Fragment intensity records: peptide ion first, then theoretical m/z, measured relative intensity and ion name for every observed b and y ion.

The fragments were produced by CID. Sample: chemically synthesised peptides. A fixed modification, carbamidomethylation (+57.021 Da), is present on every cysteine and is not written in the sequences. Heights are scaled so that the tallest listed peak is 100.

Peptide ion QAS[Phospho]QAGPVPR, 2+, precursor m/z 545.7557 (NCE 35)
175.12;5 y(1)
200.10;2 b(2)
272.17;100 y(2)
367.10;2 b(3)
371.24;6 y(3)
468.29;34 y(4)
481.73;2 y(9)^2
495.16;4 b(4)
525.31;66 y(5)
566.20;3 b(5)
596.35;21 y(6)
623.22;2 b(6)
724.41;5 y(7)
819.34;7 b(8)
891.41;5 y(8)
962.45;1 y(9)

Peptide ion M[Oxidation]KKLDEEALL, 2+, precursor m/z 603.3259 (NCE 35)
245.19;5 y(2)
276.14;2 b(2)
404.23;2 b(3)
445.27;2 y(4)
445.72;3 b(7)^2
481.24;16 b(8)^2
517.32;3 b(4)
529.81;4 y(9)^2
537.78;100 b(9)^2
574.31;4 y(5)
632.34;6 b(5)
761.39;3 b(6)
890.43;5 b(7)
930.51;2 y(8)
961.47;9 b(8)

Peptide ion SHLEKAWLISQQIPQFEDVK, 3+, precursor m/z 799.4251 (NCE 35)
246.18;1 y(2)
338.18;2 b(3)
361.21;1 y(3)
431.72;4 y(7)^2
467.22;2 b(4)
483.26;3 b(8)^2
490.25;2 y(4)
539.81;9 b(9)^2
583.32;2 b(10)^2
595.32;2 b(5)
616.32;2 y(10)^2
637.32;4 y(5)
647.35;5 b(11)^2
659.84;3 y(11)^2
666.36;1 b(6)
711.38;40 b(12)^2
716.38;2 y(12)^2
765.38;1 y(6)
767.92;100 b(13)^2
772.92;1 y(13)^2
852.44;3 b(7)
862.43;88 y(7)
865.96;1 y(14)^2
880.48;3 b(15)^2
954.01;4 b(16)^2
965.52;5 b(8)
975.51;16 y(8)
1018.53;4 b(17)^2
1030.05;3 y(17)^2
1076.05;7 b(18)^2
1078.60;16 b(9)
1086.59;11 y(18)^2
1103.57;8 y(9)
1125.58;7 b(19)^2
1165.64;2 b(10)
1231.63;2 y(10)
1318.66;5 y(11)
1534.84;2 b(13)

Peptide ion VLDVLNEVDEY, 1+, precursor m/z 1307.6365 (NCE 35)
427.26;3 b(4)
525.22;2 y(4)
540.34;6 b(5)
654.26;12 y(5)
768.30;17 y(6)
783.42;34 b(7)
881.39;20 y(7)
882.49;53 b(8)
980.46;12 y(8)
997.52;35 b(9)
1095.48;5 y(9)
1126.56;100 b(10)

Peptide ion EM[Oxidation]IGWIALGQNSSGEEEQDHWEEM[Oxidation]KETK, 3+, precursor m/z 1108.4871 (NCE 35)
390.17;2 b(3)
447.19;2 b(4)
505.30;1 y(4)
617.28;4 y(9)^2
633.27;5 b(5)
652.33;3 y(5)
674.80;2 y(10)^2
738.82;2 y(11)^2
746.35;4 b(6)
781.38;3 y(6)
803.35;1 y(12)^2
817.39;7 b(7)
867.87;3 y(13)^2
910.42;2 y(7)
930.48;6 b(8)
932.39;2 y(14)^2
960.90;7 y(15)^2
987.50;6 b(9)
1004.42;5 y(16)^2
1047.93;9 y(17)^2
1096.50;10 y(8)
1168.98;3 y(19)^2
1197.49;84 y(20)^2
1207.52;2 b(21)^2
1229.60;3 b(11)
1233.56;7 y(9)
1254.04;42 y(21)^2
1272.04;5 b(22)^2
1289.55;100 y(22)^2
1316.63;2 b(12)
1336.56;6 b(23)^2
1346.10;59 y(23)^2
1403.66;1 b(13)
1439.14;13 y(24)^2
1467.65;29 y(25)^2
1474.13;3 b(25)^2
1476.64;2 y(11)
1524.19;16 y(26)^2
1538.65;4 b(26)^2
1589.73;2 b(15)

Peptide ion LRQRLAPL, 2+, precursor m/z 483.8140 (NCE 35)
229.15;35 y(2)
270.19;4 b(2)
277.68;8 b(4)^2
300.19;2 y(3)
334.22;4 b(5)^2
369.74;16 b(6)^2
398.25;2 b(3)
418.27;9 b(7)^2
427.27;100 y(7)^2
554.35;2 b(4)
569.38;2 y(5)
697.44;13 y(6)
738.47;1 b(6)

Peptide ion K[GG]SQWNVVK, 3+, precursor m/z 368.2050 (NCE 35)
147.11;44 y(1)
165.59;4 b(2)^2
173.13;4 y(3)^2
229.62;11 b(3)^2
230.15;24 y(4)^2
246.18;36 y(2)
323.19;83 y(5)^2
330.18;100 b(2)
345.25;53 y(3)
379.68;34 b(5)^2
387.22;42 y(6)^2
429.22;58 b(6)^2
430.73;21 y(7)^2
458.24;41 b(3)
459.29;79 y(4)
478.75;56 b(7)^2
644.32;6 b(4)
645.37;96 y(5)
758.36;3 b(5)
773.43;2 y(6)
857.43;4 b(6)

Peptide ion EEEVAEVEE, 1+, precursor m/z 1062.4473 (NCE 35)
388.14;5 b(3)
487.20;3 b(4)
505.21;3 y(4)
558.24;15 b(5)
576.25;10 y(5)
675.32;5 y(6)
687.28;37 b(6)
786.35;100 b(7)
804.36;4 y(7)
915.39;84 b(8)
933.40;1 y(8)